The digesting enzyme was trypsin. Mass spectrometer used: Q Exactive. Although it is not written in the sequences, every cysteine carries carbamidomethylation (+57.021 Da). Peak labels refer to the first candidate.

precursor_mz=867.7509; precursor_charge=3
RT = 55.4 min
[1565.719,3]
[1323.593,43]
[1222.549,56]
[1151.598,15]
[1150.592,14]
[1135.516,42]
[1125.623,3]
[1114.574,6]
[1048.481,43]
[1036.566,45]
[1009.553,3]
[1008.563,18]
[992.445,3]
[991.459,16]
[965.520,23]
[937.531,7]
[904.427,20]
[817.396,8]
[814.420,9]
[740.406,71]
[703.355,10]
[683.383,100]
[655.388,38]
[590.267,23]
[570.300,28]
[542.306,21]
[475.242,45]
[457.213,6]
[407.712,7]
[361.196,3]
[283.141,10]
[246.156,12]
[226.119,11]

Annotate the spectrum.
m/z 361.196: y(2) +WR
m/z 475.242: y(3) +N
m/z 590.267: y(4) +D
m/z 703.355: y(5) +I
m/z 817.396: y(6) +N
m/z 904.427: y(7) +S
m/z 991.459: y(8) +S
m/z 1048.481: y(9) +G
m/z 1135.516: y(10) +S
m/z 1222.549: y(11) +S
m/z 1323.593: y(12) +T
m/z 457.213: b(4)
m/z 570.300: b(5) +L
m/z 683.383: b(6) +L
m/z 740.406: b(7) +G
m/z 965.520: b(9) +PQ
m/z 1036.566: b(10) +A
m/z 1150.592: b(11) +N
m/z 542.306: a(5)
m/z 655.388: a(6)
m/z 1008.563: a(10)
m/z 226.119: internal-PQ
m/z 283.141: internal-GPQ
m/z 1151.598: b(11) isotope

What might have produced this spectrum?
ARDNLLGPQANQTSSGSSNIDNWR
Confidence: firm